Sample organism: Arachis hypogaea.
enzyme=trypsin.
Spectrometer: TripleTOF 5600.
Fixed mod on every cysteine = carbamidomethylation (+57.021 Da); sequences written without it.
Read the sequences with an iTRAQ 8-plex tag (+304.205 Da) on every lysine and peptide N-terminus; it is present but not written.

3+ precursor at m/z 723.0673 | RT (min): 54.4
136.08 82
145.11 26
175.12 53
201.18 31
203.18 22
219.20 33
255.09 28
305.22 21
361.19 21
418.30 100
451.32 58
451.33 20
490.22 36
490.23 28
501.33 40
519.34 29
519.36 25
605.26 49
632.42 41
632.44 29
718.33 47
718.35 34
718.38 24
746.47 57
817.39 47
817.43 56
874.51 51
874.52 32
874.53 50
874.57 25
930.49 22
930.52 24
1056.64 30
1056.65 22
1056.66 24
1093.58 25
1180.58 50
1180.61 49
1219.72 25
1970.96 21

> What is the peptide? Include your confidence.
ITLNQISYLVLDEADR (0.99)

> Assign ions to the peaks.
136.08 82 Imm-Y
145.11 26 ?
175.12 53 y1
201.18 31 ?
203.18 22 ?
219.20 33 ?
255.09 28 ?
305.22 21 ?
361.19 21 y3
418.30 100 b1
451.32 58 ?
451.33 20 ?
490.22 36 y4
490.23 28 ?
501.33 40 b2-H2O
519.34 29 b2
519.36 25 ?
605.26 49 y5
632.42 41 ?
632.44 29 b3
718.33 47 y6
718.35 34 ?
718.38 24 ?
746.47 57 b4
817.39 47 ?
817.43 56 ?
874.51 51 ?
874.52 32 ?
874.53 50 b5
874.57 25 ?
930.49 22 y8
930.52 24 ?
1056.64 30 b7-H2O
1056.65 22 ?
1056.66 24 ?
1093.58 25 ?
1180.58 50 y10
1180.61 49 ?
1219.72 25 b8-H2O
1970.96 21 ?

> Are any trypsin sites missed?
None.

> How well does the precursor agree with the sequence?
From the calculated m/z, 723.0686, an error of -1.8 ppm follows.